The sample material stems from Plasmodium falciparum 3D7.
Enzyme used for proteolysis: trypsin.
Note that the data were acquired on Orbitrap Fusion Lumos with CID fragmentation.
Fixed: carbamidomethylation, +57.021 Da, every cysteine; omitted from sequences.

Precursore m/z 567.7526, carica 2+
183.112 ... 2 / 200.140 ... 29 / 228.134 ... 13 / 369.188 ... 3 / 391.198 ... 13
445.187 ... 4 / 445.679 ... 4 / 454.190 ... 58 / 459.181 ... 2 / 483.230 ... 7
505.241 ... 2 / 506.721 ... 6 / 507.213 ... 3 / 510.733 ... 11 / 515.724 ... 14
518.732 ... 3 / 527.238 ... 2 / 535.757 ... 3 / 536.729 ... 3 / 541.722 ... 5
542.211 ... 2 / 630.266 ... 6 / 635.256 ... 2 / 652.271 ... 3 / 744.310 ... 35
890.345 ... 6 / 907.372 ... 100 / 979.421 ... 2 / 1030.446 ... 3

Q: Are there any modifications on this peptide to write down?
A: The answer is yes: oxidation on M5.

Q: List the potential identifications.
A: NIYNM[Oxidation]NNVH (confidence 99%)

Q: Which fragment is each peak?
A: 200.14 -> a2; 228.13 -> b2; 369.19 -> y3; 391.20 -> b3; 445.68 -> y7-NH3^2; 454.19 -> y7^2; 483.23 -> y4; 505.24 -> b4; 510.73 -> y8^2; 535.76 -> p-CH4SO^2; 630.27 -> y5; 635.26 -> b5-NH3; 652.27 -> b5; 744.31 -> y6; 890.35 -> y7-NH3; 907.37 -> y7

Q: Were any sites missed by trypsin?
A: None.

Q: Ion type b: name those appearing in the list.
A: b2, b3, b4 and b5.

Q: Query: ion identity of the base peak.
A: At m/z 907.372: y7, corresponding to the last 7 residues (YNMNNVH), charge 1+.